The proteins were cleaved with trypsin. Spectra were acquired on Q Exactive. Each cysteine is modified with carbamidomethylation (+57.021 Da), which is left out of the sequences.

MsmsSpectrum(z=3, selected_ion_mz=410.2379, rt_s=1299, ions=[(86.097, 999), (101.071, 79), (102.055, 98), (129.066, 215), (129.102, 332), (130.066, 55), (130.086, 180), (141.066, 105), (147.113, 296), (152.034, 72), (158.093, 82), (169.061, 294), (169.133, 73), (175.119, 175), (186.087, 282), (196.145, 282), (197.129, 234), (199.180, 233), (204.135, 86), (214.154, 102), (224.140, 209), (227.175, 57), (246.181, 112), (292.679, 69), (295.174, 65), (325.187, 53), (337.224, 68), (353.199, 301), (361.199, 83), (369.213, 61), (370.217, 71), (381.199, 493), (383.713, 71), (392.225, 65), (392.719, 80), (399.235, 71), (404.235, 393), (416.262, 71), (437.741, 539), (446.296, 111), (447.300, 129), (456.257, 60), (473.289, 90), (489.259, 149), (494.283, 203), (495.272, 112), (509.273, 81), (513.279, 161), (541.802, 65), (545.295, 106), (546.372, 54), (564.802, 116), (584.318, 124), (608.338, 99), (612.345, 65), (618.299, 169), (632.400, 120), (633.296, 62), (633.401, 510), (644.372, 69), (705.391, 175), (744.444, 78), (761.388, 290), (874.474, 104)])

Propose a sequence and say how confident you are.
1. QLIIGDRQTGK [99%]

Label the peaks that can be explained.
y1	147.113
y2	204.135
y5^2	295.174
y7	761.388
y7^2	381.199
y8	874.474
y8^2	437.741
y9^2	494.283
b10^2	541.802
y1-H2O	129.102
y1-NH3	130.086
b2-H2O	224.140
b3-H2O	337.224
a1	101.071
a2	214.154
p-H2O^3	404.235
Imm-L/I	86.097
Probable co-eluting peptide: TGRPTVEQWR/3 at m/z 410.55, with y1 175.119, y2 361.199, y3 489.259, b5 513.279, b6 612.345, y4 618.299